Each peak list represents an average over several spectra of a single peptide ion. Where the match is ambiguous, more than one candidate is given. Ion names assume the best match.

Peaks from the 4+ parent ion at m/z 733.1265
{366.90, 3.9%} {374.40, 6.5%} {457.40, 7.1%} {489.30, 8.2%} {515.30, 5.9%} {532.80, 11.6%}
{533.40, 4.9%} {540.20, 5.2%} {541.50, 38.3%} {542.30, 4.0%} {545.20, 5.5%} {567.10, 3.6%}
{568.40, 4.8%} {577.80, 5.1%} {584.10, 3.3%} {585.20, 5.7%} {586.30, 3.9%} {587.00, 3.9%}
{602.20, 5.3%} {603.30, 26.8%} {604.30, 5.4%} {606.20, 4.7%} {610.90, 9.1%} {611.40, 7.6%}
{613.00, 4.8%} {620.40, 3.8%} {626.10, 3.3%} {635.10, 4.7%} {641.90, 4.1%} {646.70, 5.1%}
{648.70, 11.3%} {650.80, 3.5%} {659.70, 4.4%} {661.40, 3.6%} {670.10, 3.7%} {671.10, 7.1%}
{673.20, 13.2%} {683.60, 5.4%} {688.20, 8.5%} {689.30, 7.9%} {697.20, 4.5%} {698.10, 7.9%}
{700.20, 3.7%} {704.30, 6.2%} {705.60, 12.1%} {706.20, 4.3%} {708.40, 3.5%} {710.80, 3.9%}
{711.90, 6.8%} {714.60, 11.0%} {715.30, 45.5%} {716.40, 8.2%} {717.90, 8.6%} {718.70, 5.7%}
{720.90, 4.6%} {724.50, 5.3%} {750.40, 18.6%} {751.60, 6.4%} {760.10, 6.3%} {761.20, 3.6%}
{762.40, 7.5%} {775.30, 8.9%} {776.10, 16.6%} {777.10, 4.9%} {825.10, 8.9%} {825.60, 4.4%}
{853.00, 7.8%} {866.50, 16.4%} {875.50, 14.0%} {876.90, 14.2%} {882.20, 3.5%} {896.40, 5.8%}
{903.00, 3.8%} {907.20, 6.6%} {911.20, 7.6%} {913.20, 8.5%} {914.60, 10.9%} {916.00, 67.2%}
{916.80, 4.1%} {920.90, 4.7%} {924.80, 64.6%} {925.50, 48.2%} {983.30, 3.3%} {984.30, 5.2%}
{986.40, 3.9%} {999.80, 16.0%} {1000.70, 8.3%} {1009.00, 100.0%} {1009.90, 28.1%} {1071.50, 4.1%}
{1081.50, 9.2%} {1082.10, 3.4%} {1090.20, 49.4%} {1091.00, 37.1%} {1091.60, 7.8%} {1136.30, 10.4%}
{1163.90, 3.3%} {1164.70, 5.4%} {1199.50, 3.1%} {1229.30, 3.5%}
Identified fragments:
489.30 y4
603.30 y5
750.40 y6
1081.50 y9
541.50 y9 2+
776.10 y14 2+
775.30 b15 2+
825.10 b16 2+
875.50 b17 2+
924.80 b18 2+
1009.00 b20 2+
673.20 b20 3+
866.50 b17-H2O 2+
916.00 b18-H2O 2+
913.20 y7 or b26-H2O 3+
604.30 y5 13C
751.60 y6 13C
ID: Q(-17.03)TAEAYLGKPVTHAVVTVPAYFNDAQR
Probability: 0.99
PTMs: cyclisation to pyroglutamate on Q1
Formula: C133H201N35O40
Explained intensity: 39%
Order not shown by the fragments: Q1-H13, A14-V15, P19-A20, D24-R27

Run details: The sample derives from Schizosaccharomyces pombe. Fragmentation = CID. Fragment m/z values are accurate only to about 0.5.